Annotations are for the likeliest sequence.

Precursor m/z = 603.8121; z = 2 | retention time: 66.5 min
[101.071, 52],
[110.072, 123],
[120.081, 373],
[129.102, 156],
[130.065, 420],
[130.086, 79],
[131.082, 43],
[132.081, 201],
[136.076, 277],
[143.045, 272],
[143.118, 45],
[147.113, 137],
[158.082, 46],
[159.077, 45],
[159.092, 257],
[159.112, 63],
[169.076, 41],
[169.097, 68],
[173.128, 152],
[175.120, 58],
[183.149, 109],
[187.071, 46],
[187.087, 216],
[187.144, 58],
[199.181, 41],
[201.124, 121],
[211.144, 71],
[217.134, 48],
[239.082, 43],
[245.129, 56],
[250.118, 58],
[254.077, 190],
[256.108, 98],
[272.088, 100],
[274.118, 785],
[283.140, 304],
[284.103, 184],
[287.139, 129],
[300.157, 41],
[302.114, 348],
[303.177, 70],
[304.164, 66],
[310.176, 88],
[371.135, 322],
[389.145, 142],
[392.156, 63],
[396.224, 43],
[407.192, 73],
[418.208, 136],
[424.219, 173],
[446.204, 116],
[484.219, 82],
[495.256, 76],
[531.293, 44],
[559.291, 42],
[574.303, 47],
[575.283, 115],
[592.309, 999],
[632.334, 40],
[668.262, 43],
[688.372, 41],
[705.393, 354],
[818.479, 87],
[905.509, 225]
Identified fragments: 147.113 [y1 +K], 310.176 [y2 +Y], 424.219 [y3 +N], 495.256 [y4 +A], 592.309 [y5 +P], 705.393 [y6 +L], 818.479 [y7 +I], 905.509 [y8 +S], 302.114 [b2 +DW], 389.145 [b3 +S], 129.102 [y1-H2O], 130.086 [y1-NH3], 407.192 [y3-NH3], 575.283 [y5-NH3], 688.372 [y6-NH3], 284.103 [b2-H2O], 371.135 [b3-H2O], 484.219 [b4-H2O], 274.118 [a2], 169.097 [int. PA], 173.128 [int. SI-CO], 183.149 [int. LP-CO], 201.124 [int. SI], 211.144 [int. LP], 283.140 [int. PAN], 396.224 [int. LPAN], 446.204 [int. PANY], 136.076 [Imm-Y], 159.092 [Imm-W]
Rank 1: DWSILPANYK, probability 99%
Chemical formula: C57H83N13O16
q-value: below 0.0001
Protein match: Relative of woc, isoform C (row, A0A0B4KER0)
Location: 579-588
Order not fixed by the main ion series: D1-W2

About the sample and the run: In terms of species, the sample is from Drosophila melanogaster. Peptides were generated by digestion with trypsin. The instrument in this experiment was Q Exactive; ions were fragmented by HCD.